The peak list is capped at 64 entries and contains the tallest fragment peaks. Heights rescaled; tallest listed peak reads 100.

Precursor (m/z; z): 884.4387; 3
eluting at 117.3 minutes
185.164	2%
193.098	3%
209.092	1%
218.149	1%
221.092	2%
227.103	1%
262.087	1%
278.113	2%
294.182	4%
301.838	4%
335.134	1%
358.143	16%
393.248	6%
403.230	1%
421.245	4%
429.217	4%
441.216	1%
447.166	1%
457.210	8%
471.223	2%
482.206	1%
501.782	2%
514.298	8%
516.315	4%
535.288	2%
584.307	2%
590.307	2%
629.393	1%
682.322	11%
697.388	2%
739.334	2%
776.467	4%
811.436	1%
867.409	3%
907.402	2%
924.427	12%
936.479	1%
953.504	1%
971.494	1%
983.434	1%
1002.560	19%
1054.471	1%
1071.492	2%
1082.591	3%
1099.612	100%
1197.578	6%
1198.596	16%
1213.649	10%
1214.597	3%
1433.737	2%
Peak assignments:
m/z 218.149: y2
m/z 403.230: y4
m/z 516.315: y5
m/z 629.393: y6
m/z 776.467: y7
m/z 1002.560: y9
m/z 501.782: y9²⁺
m/z 1099.612: y10
m/z 1213.649: y11
m/z 1433.737: y13
m/z 209.092: b2
m/z 421.245: b4
m/z 535.288: b5
m/z 682.322: b6
m/z 739.334: b7
m/z 867.409: b8
m/z 924.427: b9
m/z 1071.492: b10
m/z 1082.591: y10-NH3
m/z 907.402: b9-NH3
m/z 1054.471: b10-NH3
m/z 294.182: a3
m/z 393.248: a4
m/z 193.098: internal GY-CO
m/z 221.092: internal GY
m/z 227.103: internal PE
m/z 262.087: internal NM(+15.99)
m/z 278.113: internal YN
m/z 335.134: internal GYN
m/z 447.166: internal NM(+15.99)GQ
m/z 471.223: internal PPEF
m/z 482.206: internal FGYN
m/z 584.307: internal PPEFI
m/z 697.388: internal PPEFIL
Proposed peptides:
1. (-17.03)-QPIVNM(+15.99)GQGFFGYNPPEFILNAAK (very high, 99%)
Mods: cyclisation to pyroglutamate on the N-terminus and oxidation on M6
Chemical formula: C124H179N29O34S
Explained intensity: 74%
Species: Sordaria macrospora
Order taken from the database: Q1-P2, I3-V4, G12-Y13, P16-E17, N21-A22, A23-K24

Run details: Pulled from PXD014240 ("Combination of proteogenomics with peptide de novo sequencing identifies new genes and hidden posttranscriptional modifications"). Origin (species): Sordaria macrospora. Conditions of this sample: strain: R19027 (wild type); genotype: wild type; genome: PRJNA391581; material: mycelium; time: 7 days; medium: BMM liquid medium; method: trypsin digestion, pH 8. Protease used: trypsin.